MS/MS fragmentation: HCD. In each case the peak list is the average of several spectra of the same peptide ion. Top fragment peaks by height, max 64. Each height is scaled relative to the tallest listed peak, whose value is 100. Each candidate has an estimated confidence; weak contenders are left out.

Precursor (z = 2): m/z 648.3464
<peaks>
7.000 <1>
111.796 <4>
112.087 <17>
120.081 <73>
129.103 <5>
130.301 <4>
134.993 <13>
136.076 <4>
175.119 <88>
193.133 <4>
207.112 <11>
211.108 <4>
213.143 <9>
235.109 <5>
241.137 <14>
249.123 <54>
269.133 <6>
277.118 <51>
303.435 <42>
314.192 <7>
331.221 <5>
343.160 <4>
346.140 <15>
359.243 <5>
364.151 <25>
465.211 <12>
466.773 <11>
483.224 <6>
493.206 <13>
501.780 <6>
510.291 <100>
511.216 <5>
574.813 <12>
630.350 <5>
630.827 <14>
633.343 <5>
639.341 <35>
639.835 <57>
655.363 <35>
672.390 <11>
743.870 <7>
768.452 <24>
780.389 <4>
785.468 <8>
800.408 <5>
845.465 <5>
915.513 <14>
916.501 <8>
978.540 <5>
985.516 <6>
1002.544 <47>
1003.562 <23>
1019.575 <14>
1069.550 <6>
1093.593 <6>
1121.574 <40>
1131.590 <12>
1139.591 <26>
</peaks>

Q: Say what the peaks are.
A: 175.12 = y1 +R, 331.22 = y2 +R, 672.39 = y5 +NNL, 785.47 = y6 +I, 466.77 = y7(2+) +F, 1019.58 = y8 +S, 510.29 = y8(2+), 574.81 = y9(2+) +E, 277.12 = b2 +FE, 364.15 = b3 +S, 511.22 = b4 +F, 1121.57 = b9, 314.19 = y2-NH3, 655.36 = y5-NH3, 768.45 = y6-NH3, 915.51 = y7-NH3, 1002.54 = y8-NH3, 501.78 = y8-NH3(2+), 1131.59 = y9-NH3, 346.14 = b3-H2O, 493.21 = b4-H2O, 249.12 = a2, 483.22 = a4, 1093.59 = a9, 639.34 = precursor-H2O(2+), 639.84 = precursor-NH3(2+), 207.11 = SF-CO internal, 235.11 = SF internal, 112.09 = imm. R-NH3, 120.08 = imm. F, 1003.56 = y8-NH3+i

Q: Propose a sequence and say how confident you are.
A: FESFINNLRR
Confidence: 99%